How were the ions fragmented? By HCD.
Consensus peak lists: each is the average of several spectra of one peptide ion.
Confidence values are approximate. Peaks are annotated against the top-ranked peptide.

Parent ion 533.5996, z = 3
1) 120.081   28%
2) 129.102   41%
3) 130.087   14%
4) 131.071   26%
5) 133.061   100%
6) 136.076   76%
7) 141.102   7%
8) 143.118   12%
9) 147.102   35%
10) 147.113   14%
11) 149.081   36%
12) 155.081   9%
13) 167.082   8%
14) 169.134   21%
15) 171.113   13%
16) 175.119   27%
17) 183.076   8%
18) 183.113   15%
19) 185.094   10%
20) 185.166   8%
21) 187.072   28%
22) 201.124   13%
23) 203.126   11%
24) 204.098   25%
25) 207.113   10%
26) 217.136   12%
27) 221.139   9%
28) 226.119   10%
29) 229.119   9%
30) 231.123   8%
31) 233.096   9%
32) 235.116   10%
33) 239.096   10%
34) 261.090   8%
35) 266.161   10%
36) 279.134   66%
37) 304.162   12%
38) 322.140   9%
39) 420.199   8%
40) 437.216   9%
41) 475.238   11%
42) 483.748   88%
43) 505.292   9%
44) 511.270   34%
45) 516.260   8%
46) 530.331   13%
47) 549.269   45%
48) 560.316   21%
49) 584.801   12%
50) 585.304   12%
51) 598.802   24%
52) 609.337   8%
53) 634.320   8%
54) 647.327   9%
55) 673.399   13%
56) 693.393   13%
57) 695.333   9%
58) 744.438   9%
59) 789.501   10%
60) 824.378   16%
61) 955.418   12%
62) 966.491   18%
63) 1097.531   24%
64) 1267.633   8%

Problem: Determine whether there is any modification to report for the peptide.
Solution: The answer is no.

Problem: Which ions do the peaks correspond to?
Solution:
133.061: y1
204.098: y2
609.337: b5
966.491: b8
483.748: b8^2
1097.531: b9
549.269: b9^2
598.802: b10^2
1267.633: b11
634.320: b11^2
187.072: y2-NH3
475.238: b8-NH3^2

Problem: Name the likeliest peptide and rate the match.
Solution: KIETHLEDMVAQAN
How sure: near certain, 99%

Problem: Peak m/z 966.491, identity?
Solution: The m/z 966.491 peak is b8, meaning the first 8 residues (KIETHLED), charge 1+.

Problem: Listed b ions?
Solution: b5, b8, b9, b10 and b11.

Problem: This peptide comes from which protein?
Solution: Protein YdgA (ydgA, P77804), residues 28 to 41.

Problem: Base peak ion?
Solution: What appears at m/z 133.061 is y1, namely the last residue (N), charge 1+.